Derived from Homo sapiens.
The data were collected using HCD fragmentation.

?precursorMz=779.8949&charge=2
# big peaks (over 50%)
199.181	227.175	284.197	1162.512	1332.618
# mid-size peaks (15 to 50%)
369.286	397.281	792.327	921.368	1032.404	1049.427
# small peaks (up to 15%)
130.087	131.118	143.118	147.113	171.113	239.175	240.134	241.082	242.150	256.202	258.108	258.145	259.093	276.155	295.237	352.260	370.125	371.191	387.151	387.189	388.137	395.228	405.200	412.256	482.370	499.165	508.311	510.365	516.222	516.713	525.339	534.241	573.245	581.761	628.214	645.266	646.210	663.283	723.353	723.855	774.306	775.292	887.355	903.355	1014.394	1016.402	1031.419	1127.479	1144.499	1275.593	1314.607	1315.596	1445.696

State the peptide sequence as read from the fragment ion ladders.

The neutral mass of the precursor (m/z 779.8949, 2+) is 1557.775 Da.

y fragments, read from the C-terminus, starting with one water and one proton (19.018):
y1 147.113: +128.095 = K
y2 276.155: +129.042 = E
y3 405.200: +129.045 = E
y4 534.241: +129.041 = E
y5 663.283: +129.042 = E
y6 792.327: +129.044 = E
y7 921.368: +129.041 = E
y8 1049.427: +128.059 = Q
y9 1162.512: +113.085 = L/I
y10 1275.593: +113.081 = L/I
y11 1332.618: +57.025 = G
y12 1445.696: +113.078 = L/I
Remaining mass between the last y ion and MH+: 113.09 = L/I

b series from the N-terminal end, starting value H+ (1.007):
b2 227.175: +226.168 = tentatively L/I + L/I
b3 284.197: +57.022 = G
b4 397.281: +113.084 = L/I
b5 510.365: +113.084 = L/I

The sequence assigned to this spectrum is ILGILQEEEEEEK, and its computed mass is 1557.777 Da. The ladders do not distinguish L from I.

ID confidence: confident
Assigned peaks: 147.113 = y1, 276.155 = y2, 405.200 = y3, 534.241 = y4, 663.283 = y5, 792.327 = y6, 921.368 = y7, 1049.427 = y8, 1162.512 = y9, 581.761 = y9++, 1275.593 = y10, 1332.618 = y11, 1445.696 = y12, 723.353 = y12++, 227.175 = b2, 284.197 = b3, 397.281 = b4, 510.365 = b5, 130.087 = y1-NH3, 258.145 = y2-H2O, 387.189 = y3-H2O, 645.266 = y5-H2O, 775.292 = y6-NH3, 903.355 = y7-H2O, 1031.419 = y8-H2O, 1032.404 = y8-NH3, 1144.499 = y9-H2O, 573.245 = y9-NH3++, 1314.607 = y11-H2O, 1315.596 = y11-NH3, 199.181 = a2, 256.202 = a3, 369.286 = a4, 482.370 = a5, 143.118 = internal-LG-CO, 171.113 = internal-LG, 241.082 = internal-EE-H2O, 242.150 = internal-LQ, 258.108 = internal-QE, 259.093 = internal-EE, 370.125 = internal-EEE-H2O, 371.191 = internal-LQE, 387.151 = internal-QEE, 388.137 = internal-EEE, 412.256 = internal-GILQ, 723.855 = y12++ isotope